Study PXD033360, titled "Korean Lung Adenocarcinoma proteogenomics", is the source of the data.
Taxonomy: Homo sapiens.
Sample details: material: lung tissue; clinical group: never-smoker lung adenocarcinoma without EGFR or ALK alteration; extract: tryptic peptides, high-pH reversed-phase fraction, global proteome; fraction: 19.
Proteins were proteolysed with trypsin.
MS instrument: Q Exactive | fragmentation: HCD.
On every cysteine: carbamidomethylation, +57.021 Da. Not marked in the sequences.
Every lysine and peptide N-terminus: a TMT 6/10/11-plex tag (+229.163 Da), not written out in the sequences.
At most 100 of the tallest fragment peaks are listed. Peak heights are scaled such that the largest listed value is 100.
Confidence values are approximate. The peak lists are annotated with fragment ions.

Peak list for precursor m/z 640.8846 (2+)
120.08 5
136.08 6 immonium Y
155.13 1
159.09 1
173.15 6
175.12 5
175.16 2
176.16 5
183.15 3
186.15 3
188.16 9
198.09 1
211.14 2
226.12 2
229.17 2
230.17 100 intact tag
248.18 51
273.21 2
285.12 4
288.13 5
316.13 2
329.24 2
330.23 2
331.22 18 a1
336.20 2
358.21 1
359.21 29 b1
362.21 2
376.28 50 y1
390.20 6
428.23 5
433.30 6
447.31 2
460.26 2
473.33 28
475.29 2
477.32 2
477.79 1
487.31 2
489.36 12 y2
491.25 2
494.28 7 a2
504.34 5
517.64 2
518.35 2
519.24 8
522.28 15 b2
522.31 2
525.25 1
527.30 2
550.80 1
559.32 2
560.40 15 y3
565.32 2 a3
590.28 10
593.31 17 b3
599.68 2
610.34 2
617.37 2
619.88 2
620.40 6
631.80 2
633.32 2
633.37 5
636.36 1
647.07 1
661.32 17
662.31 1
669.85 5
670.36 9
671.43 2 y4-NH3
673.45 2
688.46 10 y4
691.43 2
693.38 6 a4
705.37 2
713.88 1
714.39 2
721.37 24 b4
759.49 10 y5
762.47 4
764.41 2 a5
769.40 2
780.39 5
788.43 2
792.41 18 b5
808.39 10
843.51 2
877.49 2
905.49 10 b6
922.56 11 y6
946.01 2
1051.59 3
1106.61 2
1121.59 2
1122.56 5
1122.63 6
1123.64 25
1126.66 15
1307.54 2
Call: EYAQALK
P(correct): 0.99
Lower-ranked matches: n/a
PTMs: only the fixed ones; Mass error: +0.4 ppm; Share of listed intensity explained: 50%; Backbone bonds with an ion: 6 of 6